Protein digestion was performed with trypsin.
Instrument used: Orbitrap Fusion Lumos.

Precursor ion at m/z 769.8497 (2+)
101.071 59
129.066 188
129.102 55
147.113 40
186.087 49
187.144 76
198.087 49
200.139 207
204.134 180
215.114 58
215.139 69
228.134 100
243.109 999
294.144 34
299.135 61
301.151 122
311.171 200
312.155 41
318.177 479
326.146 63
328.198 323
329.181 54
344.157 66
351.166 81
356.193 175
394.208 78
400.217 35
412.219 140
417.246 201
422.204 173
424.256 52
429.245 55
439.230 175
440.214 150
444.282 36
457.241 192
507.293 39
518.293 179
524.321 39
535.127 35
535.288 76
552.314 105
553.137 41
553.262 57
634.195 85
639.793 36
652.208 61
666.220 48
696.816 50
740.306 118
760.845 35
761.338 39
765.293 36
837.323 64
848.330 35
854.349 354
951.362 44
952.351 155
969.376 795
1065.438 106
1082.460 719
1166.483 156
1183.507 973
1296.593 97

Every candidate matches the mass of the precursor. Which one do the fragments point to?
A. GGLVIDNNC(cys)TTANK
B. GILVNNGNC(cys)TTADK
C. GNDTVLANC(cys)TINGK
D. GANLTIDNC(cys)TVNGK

D fits best. In terms of matched b and y ions, the counts are 2 for A, 1 for B, 3 for C and 15 for D.

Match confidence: 0.90
Fragment assignments: 147.113 (y1), 204.134 (y2), 318.177 (y3), 417.246 (y4), 518.293 (y5), 740.306 (y6), 854.349 (y7), 969.376 (y8), 1082.460 (y9), 1183.507 (y10), 1296.593 (y11), 129.066 (b2), 243.109 (b3), 356.193 (b4), 457.241 (b5), 129.102 (y1-H2O), 301.151 (y3-NH3), 400.217 (y4-NH3), 837.323 (y7-NH3), 951.362 (y8-H2O), 952.351 (y8-NH3), 1065.438 (y9-NH3), 1166.483 (y10-NH3), 639.793 (y11-H2O++), 696.816 (y12-H2O++), 439.230 (b5-H2O), 440.214 (b5-NH3), 552.314 (b6-H2O), 101.071 (a2), 215.114 (a3), 328.198 (a4), 429.245 (a5), 760.845 (precursor-H2O++), 761.338 (precursor-NH3++), 186.087 (AN internal), 187.144 (LT-CO internal), 200.139 (NL-CO internal), 215.139 (LT internal), 228.134 (NL internal), 311.171 (NLT-H2O internal), 329.181 (NLT internal), 553.137 (DNC(cys)T internal)